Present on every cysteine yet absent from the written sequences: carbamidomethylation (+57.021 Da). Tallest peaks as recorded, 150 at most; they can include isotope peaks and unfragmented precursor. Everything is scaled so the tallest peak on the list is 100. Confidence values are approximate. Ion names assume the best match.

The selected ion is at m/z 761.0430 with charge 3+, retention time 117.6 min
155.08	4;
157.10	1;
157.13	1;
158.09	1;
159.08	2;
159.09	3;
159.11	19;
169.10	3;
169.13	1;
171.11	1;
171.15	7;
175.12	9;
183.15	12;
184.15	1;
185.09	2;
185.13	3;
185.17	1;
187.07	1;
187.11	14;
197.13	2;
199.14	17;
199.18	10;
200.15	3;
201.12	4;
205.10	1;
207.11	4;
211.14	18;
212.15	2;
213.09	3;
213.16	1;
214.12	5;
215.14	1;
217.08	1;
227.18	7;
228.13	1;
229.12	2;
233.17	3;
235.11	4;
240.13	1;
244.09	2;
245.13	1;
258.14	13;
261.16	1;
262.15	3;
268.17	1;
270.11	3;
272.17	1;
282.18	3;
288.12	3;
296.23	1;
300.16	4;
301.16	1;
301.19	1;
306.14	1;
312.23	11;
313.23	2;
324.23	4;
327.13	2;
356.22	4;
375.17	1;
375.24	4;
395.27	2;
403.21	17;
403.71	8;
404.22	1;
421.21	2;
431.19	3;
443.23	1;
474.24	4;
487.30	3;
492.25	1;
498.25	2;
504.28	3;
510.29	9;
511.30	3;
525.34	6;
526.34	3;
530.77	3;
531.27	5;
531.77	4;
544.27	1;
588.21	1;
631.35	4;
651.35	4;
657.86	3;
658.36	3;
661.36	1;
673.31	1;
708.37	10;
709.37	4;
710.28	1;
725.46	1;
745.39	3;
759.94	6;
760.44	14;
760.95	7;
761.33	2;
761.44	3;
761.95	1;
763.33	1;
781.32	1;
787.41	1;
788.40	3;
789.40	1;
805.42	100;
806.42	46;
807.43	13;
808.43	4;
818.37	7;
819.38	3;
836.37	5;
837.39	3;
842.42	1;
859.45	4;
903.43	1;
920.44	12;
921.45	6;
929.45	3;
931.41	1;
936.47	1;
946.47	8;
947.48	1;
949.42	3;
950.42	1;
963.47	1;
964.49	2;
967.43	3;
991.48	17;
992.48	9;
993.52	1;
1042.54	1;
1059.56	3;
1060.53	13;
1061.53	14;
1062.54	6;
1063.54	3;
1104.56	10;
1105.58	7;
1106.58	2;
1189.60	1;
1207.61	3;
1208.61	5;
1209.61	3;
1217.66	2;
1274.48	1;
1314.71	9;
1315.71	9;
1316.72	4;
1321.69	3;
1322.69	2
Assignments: 175.12 y_1 +R, 262.15 y_2 +S, 375.24 y_3 +L, 504.28 y_4 +E, 651.35 y_5 +F, 708.37 y_6 +G, 805.42 y_7 +P, 403.21 y_7²⁺, 920.44 y_8 +D, 991.48 y_9 +A, 1104.56 y_10 +I, 1217.66 y_11 +L, 1314.71 y_12 +P, 657.86 y_12²⁺, 787.41 y_15²⁺ +AGM, 187.11 b_2 +SV, 258.14 b_3 +A, 421.21 b_4 +Y, 492.25 b_5 +A, 836.37 b_9, 967.43 b_10 +M, 158.09 y_1-NH3, 245.13 y_2-NH3, 788.40 y_7-NH3, 903.43 y_8-NH3, 544.27 y_10-NH3²⁺, 169.10 b_2-H2O, 240.13 b_3-H2O, 474.24 b_5-H2O, 818.37 b_9-H2O, 949.42 b_10-H2O, 159.11 a_2, 155.08 PG internal, 157.13 IA-CO internal, 159.08 AS internal, 171.11 VA internal, 183.15 PL-CO internal, 185.09 DP-CO internal, 185.13 IA internal, 187.07 AD internal, 199.18 LI-CO internal, 201.12 LS internal, 205.10 GF internal, 207.11 AY-CO internal, 211.14 PL internal, 213.09 DP internal, 217.08 SE internal, 227.18 LI internal, 235.11 AY internal, 270.11 DPG internal, 288.12 ASE internal, 300.16 IAD internal, 306.14 AYA internal, 324.23 PLI internal, 395.27 PLIA internal, 431.19 PGFE internal, 510.29 PLIAD internal, 184.15 PL-CO internal 13C, 212.15 PL internal 13C, 403.71 y_7²⁺ 13C, 404.22 y_7²⁺ 13C2, 511.30 PLIAD internal 13C, 658.36 y_12²⁺ 13C, 709.37 y_6 13C, 789.40 y_7-NH3 13C, 806.42 y_7 13C, 807.43 y_7 13C2, 808.43 y_7 13C3, 819.38 b_9-H2O 13C, 837.39 b_9 13C, 921.45 y_8 13C, 950.42 b_10-H2O 13C, 992.48 y_9 13C, 1315.71 y_12 13C, 1316.72 y_12 13C2
Rank 1: SVAYASEAGMPLIADPGFELSR (0.99)
Theoretical neutral mass: 2280.1096 Da; Mass error: -1.1 ppm; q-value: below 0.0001; Protein: Ribosomal RNA small subunit methyltransferase I (rsmI, Q5LWE3); Location: 87-108; Neutral mass: 2280.107 Da

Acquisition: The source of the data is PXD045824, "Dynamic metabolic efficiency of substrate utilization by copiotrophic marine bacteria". Species in the dataset: Alteromonas macleodii and Ruegeria pomeroyi DSS-3. Conditions of this sample: strain: DSS-3; material: cells; medium: acetate. Proteins were cut into peptides with trypsin. The instrument in this experiment was Orbitrap Fusion.